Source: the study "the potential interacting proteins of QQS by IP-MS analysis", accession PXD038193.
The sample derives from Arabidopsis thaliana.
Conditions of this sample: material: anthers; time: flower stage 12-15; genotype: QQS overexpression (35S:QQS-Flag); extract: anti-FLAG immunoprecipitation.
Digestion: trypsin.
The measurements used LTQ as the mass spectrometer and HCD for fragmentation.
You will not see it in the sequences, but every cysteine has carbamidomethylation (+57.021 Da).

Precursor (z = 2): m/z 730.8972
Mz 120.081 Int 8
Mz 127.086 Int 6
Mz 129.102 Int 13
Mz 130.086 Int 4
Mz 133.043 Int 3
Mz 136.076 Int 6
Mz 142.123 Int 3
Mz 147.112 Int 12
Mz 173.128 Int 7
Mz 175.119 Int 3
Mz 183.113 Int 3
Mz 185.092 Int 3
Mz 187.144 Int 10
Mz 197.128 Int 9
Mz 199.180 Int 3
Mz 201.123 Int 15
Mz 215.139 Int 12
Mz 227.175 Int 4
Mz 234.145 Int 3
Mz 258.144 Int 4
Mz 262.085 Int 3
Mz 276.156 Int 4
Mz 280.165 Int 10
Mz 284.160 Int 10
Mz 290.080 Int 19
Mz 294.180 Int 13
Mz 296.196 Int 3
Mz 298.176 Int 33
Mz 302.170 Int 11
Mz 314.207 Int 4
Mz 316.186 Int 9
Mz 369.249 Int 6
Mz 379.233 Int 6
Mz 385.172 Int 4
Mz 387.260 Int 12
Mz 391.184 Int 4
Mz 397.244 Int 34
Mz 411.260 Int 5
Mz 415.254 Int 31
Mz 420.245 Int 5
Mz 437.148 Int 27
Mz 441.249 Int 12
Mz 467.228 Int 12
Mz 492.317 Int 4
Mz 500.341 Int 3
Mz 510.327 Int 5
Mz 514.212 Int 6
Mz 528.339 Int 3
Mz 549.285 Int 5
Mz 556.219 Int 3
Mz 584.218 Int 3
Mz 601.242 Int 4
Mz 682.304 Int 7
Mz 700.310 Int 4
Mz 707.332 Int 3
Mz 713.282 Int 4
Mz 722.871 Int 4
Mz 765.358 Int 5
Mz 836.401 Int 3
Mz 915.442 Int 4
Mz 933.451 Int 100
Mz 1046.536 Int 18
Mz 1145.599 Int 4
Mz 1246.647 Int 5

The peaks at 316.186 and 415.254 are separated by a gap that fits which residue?
The gap comes to 99.068. The residue that fits is valine (V), residue mass 99.068.

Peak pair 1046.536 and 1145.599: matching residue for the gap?
The spacing of 99.063 matches valine (V), whose residue mass is 99.068.

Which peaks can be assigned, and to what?
147.11 = y1 | 234.15 = y2 | 420.25 = y4 | 549.29 = y5 | 765.36 = y7 | 836.40 = y8 | 933.45 = y9 | 467.23 = y9²⁺ | 1046.54 = y10 | 1145.60 = y11 | 1246.65 = y12 | 215.14 = b2 | 316.19 = b3 | 415.25 = b4 | 528.34 = b5 | 129.10 = y1-H2O | 130.09 = y1-NH3 | 915.44 = y9-H2O | 197.13 = b2-H2O | 298.18 = b3-H2O | 397.24 = b4-H2O | 510.33 = b5-H2O | 187.14 = a2 | 387.26 = a4 | 500.34 = a5 | 173.13 = TV-CO internal | 183.11 = TV-H2O internal | 201.12 = TV internal | 284.16 = TTV-H2O internal | 296.20 = TVI-H2O internal | 302.17 = TTV internal | 314.21 = TVI internal | 385.17 = PATD internal | 411.26 = TVIP internal | 514.21 = PATDE internal | 601.24 = PATDES internal

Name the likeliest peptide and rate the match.
ITTVIPATDESVSK
Probability: 99%
Next best: none

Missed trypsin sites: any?
Zero missed sites.